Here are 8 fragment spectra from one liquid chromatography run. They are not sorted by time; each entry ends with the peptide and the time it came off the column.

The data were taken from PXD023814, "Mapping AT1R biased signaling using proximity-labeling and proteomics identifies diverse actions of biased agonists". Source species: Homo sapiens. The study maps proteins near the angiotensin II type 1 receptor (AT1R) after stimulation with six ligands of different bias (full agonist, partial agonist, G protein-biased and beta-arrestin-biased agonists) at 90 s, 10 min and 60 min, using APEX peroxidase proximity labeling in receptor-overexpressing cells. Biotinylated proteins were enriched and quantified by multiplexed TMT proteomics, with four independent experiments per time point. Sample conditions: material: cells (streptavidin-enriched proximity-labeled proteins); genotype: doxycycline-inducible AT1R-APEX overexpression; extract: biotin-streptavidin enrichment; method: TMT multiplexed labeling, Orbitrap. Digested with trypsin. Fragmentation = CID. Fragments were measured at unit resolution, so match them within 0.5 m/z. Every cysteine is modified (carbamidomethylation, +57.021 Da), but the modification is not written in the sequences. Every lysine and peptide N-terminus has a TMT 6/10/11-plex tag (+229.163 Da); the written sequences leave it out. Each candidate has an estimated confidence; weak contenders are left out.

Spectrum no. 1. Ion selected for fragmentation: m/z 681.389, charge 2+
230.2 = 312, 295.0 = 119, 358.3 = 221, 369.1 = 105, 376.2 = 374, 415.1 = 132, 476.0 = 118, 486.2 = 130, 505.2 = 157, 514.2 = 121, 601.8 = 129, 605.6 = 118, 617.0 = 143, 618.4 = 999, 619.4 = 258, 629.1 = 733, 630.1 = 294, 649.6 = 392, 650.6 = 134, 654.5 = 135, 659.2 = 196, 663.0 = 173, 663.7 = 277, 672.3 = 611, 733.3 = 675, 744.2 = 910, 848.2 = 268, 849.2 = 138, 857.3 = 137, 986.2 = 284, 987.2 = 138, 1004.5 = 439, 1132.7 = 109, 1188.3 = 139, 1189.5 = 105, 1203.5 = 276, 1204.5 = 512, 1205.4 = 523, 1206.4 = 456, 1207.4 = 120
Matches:
* QGVDDIEK (99%)
Annotated peaks: y1 376.2, b2 415.1, a3 486.2, y2 505.2, b3 514.2, y3 618.4, y3 isotope 619.4, b4 629.1, b4 isotope 630.1, precursor-18(2+) 672.3, y4 733.3, b5 744.2, y5 848.2, y5 isotope 849.2, b6 857.3, b7 986.2, b7 isotope 987.2, y7 1004.5
tR = 23.3 min

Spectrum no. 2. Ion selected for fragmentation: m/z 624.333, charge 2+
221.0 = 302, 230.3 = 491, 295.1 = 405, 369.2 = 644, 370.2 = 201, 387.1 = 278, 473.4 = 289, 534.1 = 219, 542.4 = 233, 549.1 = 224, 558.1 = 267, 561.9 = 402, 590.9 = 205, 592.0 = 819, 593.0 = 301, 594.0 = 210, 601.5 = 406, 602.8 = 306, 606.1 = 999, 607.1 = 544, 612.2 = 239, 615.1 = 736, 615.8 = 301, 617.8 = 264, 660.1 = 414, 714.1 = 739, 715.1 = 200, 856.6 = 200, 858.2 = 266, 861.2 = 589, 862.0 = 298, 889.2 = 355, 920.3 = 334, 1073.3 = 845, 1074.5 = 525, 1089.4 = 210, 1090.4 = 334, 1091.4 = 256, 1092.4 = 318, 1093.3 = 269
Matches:
* ENLQFPDR (98%)
Annotated peaks: y3 387.1, y4 534.1, a3 558.1, precursor-18(2+) 615.1, b4 714.1, b4 isotope 715.1, b5 861.2, b5 isotope 862.0, y7 889.2, b7 1073.3, b7 isotope 1074.5
tR = 32.4 min

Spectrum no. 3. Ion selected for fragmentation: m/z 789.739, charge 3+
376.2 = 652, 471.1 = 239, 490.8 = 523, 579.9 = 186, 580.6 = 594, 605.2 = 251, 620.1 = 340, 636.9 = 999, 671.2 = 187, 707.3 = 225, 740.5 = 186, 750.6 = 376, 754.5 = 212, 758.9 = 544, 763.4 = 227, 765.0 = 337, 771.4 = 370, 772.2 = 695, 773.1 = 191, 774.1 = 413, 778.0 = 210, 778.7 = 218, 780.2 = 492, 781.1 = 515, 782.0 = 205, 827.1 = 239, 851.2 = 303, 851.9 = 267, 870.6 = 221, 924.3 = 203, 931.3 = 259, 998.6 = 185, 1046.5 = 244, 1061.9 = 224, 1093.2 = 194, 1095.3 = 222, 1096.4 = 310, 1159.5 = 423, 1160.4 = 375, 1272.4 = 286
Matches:
* TISSEALDILDEACEDK (99%)
Annotated peaks: y1 376.2, b9(2+) 580.6, y8(2+) 605.2, y3 620.1, b10(2+) 636.9, b12(2+) 758.9, y4 780.2, y5 851.2, b7 931.3, b8 1046.5, y7 1095.3, b9 1159.5, b9 isotope 1160.4, b10 1272.4
tR = 126.4 min

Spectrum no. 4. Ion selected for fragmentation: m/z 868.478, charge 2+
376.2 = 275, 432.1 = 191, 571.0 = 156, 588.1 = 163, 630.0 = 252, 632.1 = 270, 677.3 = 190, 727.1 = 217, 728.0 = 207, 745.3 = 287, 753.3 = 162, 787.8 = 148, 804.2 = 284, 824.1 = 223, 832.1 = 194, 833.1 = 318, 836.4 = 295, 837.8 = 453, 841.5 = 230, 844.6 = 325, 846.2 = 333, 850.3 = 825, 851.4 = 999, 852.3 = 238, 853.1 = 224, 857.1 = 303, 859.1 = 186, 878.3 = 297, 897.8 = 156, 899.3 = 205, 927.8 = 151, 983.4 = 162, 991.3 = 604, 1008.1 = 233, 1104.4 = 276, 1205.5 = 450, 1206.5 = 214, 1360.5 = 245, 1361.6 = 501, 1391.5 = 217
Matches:
* DSVTILNSGEDK (99%)
Annotated peaks: y1 376.2, b2 432.1, b4 632.1, y4 677.3, b5-18 727.1, b5 745.3, precursor-18(2+) 859.1, y6 878.3, y7 991.3, y8 1104.4, y9 1205.5, y9 isotope 1206.5, b11 1360.5, y11 1391.5
tR = 48.4 min

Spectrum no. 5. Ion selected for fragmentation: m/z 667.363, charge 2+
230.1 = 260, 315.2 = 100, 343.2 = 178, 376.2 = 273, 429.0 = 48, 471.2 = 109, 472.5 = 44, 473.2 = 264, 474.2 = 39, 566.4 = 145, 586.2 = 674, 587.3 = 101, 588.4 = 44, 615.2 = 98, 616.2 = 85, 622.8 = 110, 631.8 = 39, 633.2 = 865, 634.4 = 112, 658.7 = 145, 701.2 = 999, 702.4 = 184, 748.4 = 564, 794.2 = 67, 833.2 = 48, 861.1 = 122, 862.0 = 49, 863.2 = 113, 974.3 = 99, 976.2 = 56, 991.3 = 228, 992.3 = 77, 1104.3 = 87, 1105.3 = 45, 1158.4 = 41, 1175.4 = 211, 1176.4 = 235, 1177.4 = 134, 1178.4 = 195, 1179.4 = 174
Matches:
* IQDDCPK (99%)
Annotated peaks: a1 315.2, b1 343.2, y1 376.2, b2 471.2, y2 473.2, y2 isotope 474.2, b3 586.2, b3 isotope 587.3, y3-18 615.2, y3 633.2, y3 isotope 634.4, b4 701.2, y4 748.4, a5 833.2, y5 863.2, y6-17 974.3, y6 991.3, y6 isotope 992.3
tR = 16.7 min

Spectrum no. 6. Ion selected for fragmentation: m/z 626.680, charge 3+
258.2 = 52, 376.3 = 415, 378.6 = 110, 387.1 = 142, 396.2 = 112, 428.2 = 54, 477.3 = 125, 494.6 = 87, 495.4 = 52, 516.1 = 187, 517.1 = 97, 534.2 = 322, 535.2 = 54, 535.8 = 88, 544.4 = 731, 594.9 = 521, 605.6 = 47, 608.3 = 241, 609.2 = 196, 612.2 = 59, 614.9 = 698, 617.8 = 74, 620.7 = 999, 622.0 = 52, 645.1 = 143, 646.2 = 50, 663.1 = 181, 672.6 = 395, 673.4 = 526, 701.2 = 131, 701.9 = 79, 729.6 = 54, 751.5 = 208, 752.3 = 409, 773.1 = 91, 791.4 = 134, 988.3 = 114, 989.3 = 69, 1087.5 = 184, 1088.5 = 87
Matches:
* VVTSEDQVQEGTK (99%)
Annotated peaks: y1 376.3, y5(2+) 396.2, b2 428.2, y2 477.3, b7(2+) 494.6, y3-18 516.1, y3 534.2, b8(2+) 544.4, b9(2+) 608.3, precursor-18(3+) 620.7, y4-18 645.1, y4 663.1, b10(2+) 672.6, b11(2+) 701.2, b12(2+) 752.3, y5 791.4, b7 988.3, b7 isotope 989.3, b8 1087.5, b8 isotope 1088.5
tR = 24.1 min

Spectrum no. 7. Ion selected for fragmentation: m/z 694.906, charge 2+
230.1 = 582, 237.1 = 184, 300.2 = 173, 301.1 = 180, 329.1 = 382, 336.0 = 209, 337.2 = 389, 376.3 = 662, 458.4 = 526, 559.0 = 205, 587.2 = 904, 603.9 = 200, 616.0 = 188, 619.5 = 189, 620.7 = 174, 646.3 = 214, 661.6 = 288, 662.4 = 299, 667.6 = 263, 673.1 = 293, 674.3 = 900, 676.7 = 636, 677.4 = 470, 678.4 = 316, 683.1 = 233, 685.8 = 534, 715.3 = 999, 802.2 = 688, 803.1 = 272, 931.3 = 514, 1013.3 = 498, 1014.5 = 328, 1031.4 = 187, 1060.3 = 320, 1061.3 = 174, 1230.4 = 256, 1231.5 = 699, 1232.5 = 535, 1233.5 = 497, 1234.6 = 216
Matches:
* VEESPLEK (99%)
Annotated peaks: a1 301.1, b1 329.1, y1 376.3, b2 458.4, a3 559.0, b3 587.2, a4 646.3, b4 674.3, precursor-18(2+) 685.8, y4 715.3, y5 802.2, y5 isotope 803.1, y6 931.3, b7 1013.3, b7 isotope 1014.5, y7 1060.3, y7 isotope 1061.3
tR = 36.9 min

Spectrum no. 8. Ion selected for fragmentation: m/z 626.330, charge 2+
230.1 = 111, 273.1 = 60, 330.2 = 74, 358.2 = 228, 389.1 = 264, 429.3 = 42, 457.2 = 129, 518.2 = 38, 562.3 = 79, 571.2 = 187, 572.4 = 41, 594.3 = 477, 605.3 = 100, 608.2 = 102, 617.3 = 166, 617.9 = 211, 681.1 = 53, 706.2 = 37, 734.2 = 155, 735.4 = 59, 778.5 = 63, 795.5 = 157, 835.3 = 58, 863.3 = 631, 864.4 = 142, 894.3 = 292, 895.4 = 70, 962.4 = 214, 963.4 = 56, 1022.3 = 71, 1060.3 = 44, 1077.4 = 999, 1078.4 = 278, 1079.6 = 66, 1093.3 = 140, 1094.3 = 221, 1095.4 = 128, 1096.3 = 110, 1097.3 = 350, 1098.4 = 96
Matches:
* QVNYEVDR (99%)
Annotated peaks: y2-17 273.1, a1 330.2, b1 358.2, y3 389.1, a2 429.3, b2 457.2, y4 518.2, b3 571.2, precursor-18(2+) 617.3, y5 681.1, b4 734.2, b4 isotope 735.4, a5 835.3, b5 863.3, b5 isotope 864.4, y7 894.3, y7 isotope 895.4, b6 962.4, b6 isotope 963.4, b7-17 1060.3, b7 1077.4, b7 isotope 1078.4
tR = 14.0 min